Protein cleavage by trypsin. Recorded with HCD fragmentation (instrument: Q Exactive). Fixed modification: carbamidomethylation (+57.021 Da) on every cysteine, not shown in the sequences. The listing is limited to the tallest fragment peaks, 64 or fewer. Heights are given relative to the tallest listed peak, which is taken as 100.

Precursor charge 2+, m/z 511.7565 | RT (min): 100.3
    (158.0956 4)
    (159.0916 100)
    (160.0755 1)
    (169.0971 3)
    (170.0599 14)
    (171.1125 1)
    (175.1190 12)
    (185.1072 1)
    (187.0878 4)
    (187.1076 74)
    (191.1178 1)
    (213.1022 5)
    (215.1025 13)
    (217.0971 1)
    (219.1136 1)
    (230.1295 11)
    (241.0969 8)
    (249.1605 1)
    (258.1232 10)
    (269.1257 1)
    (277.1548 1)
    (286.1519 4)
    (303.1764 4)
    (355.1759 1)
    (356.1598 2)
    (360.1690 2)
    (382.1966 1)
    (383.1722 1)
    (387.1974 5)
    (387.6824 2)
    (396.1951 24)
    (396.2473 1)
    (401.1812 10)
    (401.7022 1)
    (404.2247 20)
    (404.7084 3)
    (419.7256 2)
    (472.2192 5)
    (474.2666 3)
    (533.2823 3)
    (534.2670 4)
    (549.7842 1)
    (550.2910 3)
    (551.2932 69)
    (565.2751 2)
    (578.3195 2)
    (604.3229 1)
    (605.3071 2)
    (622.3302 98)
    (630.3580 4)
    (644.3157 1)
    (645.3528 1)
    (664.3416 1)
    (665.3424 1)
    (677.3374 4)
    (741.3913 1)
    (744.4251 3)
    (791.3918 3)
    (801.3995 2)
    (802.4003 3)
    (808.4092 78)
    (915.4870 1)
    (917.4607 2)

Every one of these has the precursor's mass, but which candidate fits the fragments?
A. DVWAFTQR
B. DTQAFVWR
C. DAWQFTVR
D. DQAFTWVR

A. Counting the matched b and y ions gives 10 for A, 1 for B, 1 for C and 1 for D.

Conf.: 0.99
Marked peaks:
159.09: imm(W)
622.33: y5
808.41: y6
187.11: a2
551.29: y4
396.20: y6-NH3++
404.22: y3
215.10: b2
175.12: y1
230.13: WA-CO internal
258.12: WA internal
401.18: b3
472.22: b4
387.20: y3-NH3
286.15: y2-NH3
303.18: y2
534.27: y4-NH3
533.28: y4-H2O
404.71: y6++
605.31: y5-NH3
383.17: b3-H2O
191.12: AF-CO internal
604.32: y5-H2O
219.11: AF internal